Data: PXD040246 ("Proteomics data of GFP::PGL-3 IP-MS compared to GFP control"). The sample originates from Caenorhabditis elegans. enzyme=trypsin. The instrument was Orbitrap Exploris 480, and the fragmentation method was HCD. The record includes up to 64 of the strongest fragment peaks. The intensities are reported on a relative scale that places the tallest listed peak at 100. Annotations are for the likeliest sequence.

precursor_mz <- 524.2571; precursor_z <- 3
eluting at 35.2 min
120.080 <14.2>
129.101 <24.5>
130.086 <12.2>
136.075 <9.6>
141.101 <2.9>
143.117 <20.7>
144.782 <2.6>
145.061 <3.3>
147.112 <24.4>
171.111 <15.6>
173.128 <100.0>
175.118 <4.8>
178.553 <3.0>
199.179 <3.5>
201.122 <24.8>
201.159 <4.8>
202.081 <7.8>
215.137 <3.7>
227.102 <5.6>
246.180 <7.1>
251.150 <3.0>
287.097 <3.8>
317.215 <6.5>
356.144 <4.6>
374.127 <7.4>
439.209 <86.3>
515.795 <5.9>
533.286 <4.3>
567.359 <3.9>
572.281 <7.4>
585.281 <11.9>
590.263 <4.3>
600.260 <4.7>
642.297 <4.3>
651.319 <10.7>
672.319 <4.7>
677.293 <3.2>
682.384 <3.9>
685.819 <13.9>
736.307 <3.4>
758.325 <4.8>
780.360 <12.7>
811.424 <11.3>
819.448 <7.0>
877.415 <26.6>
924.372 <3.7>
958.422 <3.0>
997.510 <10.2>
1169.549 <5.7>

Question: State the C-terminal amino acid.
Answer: K (lysine).

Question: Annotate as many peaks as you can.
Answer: {"147.112": "y1 +K", "246.180": "y2 +V", "317.215": "y3 +A", "567.359": "y5 +HL", "682.384": "y6 +D", "811.424": "y7 +E", "997.510": "y8 +W", "1169.549": "y9 +D[Carbamidomethyl]", "585.281": "y9(2+)", "642.297": "y10(2+) +N", "685.819": "y11(2+) +S", "201.122": "b2 +SL", "129.101": "y1-H2O", "130.086": "y1-NH3", "677.293": "y11-NH3(2+)", "173.128": "a2", "143.117": "int AV-CO", "171.111": "int AV", "202.081": "int SN", "251.150": "int HL", "287.097": "int ND[Carbamidomethyl]", "374.127": "int SND[Carbamidomethyl]"}

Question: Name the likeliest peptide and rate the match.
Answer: {"SLSND[Carbamidomethyl]WEDHLAVK": "90%"}

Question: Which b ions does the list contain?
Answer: b2.

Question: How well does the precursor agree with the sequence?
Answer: With a calculated m/z of 524.2547, the error comes to +4.5 ppm.